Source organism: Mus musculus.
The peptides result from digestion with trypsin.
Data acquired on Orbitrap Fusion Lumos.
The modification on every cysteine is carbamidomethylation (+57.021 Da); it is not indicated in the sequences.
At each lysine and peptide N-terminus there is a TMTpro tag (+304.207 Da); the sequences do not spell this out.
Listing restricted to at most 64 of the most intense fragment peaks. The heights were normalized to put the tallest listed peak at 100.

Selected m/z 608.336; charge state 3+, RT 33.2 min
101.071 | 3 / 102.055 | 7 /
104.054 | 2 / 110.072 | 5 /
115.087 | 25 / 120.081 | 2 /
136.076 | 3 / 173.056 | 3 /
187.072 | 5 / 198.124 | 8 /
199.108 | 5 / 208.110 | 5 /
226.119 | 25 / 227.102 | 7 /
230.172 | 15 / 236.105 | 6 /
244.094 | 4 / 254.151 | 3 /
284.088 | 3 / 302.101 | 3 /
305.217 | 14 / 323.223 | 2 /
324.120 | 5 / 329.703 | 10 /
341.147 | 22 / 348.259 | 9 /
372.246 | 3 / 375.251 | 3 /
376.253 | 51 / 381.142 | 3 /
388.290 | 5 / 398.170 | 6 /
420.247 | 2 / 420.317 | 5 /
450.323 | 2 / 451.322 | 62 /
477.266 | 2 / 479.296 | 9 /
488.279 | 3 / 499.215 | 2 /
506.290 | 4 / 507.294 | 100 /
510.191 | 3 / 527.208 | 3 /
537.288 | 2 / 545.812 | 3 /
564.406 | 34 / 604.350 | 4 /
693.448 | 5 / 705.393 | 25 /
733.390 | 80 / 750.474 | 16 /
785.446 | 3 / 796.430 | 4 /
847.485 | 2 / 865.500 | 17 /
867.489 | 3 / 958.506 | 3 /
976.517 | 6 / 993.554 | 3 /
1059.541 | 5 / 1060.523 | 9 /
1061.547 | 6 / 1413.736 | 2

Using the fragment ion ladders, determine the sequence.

The precursor ion at m/z 608.336 carries charge 3+, so its neutral mass is 1821.986 Da.

Beginning at water plus a proton (19.018), read the y ions from the C-terminus:
y1 451.322: +432.304 = K(+304.21)
y2 564.406: +113.084 = L/I
y3 693.448: +129.042 = E
y4 750.474: +57.026 = G
y5 865.500: +115.026 = D
y6 993.554: +128.054 = Q
Delta (MH+ - last y): 829.44 = a gap (residues unknown)

In the b series, reading runs from the N-terminus and begins at a proton (1.007):
b1 376.253: +375.246 = A with the terminal +304.21
b2 507.294: +131.041 = M
b3 604.350: +97.056 = P
b4 733.390: +129.040 = E
b6 958.506: +225.116 = a gap, perhaps P + Q

From b 733.390, y 993.554 and the neutral mass: 97.06 = P

Sequence matched: AMPEPQDGELK (theoretical mass 1821.979 Da). The masses do not tell L from I, so that choice is not read from the ladders.

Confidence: almost certain
Peak assignments:
451.322: y1
564.406: y2
693.448: y3
750.474: y4
865.500: y5
993.554: y6
545.812: y7++
376.253: b1
507.294: b2
604.350: b3
733.390: b4
958.506: b6
847.485: y5-H2O
488.279: y6-H2O++
537.288: y7-NH3++
348.259: a1
479.296: a2
705.393: a4
173.056: int(DG)
187.072: int(GE)
198.124: int(PQ-CO)
199.108: int(PE-CO)
226.119: int(PQ)
227.102: int(PE)
244.094: int(QD)
284.088: int(DGE-H2O)
302.101: int(DGE)
341.147: int(PQD)
398.170: int(PQDG)
527.208: int(PQDGE)
101.071: imm(Q)
102.055: imm(E)
104.054: imm(M)
305.217: whole tag